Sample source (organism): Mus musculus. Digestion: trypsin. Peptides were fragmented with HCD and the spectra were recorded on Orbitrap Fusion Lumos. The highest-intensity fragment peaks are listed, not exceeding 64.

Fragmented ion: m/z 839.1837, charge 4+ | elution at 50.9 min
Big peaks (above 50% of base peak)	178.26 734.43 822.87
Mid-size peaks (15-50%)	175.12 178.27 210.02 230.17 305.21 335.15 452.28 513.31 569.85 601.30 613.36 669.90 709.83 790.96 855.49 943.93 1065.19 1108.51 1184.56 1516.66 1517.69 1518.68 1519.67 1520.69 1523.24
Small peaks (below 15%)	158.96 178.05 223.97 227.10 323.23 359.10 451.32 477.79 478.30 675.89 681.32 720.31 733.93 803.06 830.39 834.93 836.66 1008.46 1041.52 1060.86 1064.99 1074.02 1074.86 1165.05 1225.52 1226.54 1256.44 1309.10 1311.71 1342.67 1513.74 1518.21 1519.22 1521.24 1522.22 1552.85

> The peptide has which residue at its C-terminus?
R = arginine.

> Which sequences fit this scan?
(+304.21)-K(+304.21)C(+57.02)GALSLELEPEGC(+57.02)PENTGTSPSRR (near certain, 99%)

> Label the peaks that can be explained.
* 822.87 = y15++
* 734.43 = b8++
* 855.49 = b10++
* 175.12 = y1
* 709.83 = y13++
* 513.31 = b4++
* 613.36 = b6++
* 790.96 = b9++
* 943.93 = y17++
* 305.21 = intact tag
* 1108.51 = y20++
* 569.85 = b5++
* 601.30 = y11++
* 1184.56 = y11-NH3
* 669.90 = b7++
* 1008.46 = y18++
* 1165.05 = y21++
* 834.93 = precursor-NH3++++
* 477.79 = b3++
* 1064.99 = y19++
* 1309.10 = y24++
* 681.32 = y12++
* 227.10 = internal EP

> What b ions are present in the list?
b3, b4, b5, b6, b7, b8, b9 and b10.

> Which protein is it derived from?
Heat shock 70 kDa protein 12B (Hspa12b, Q9CZJ2), residues 626 to 650.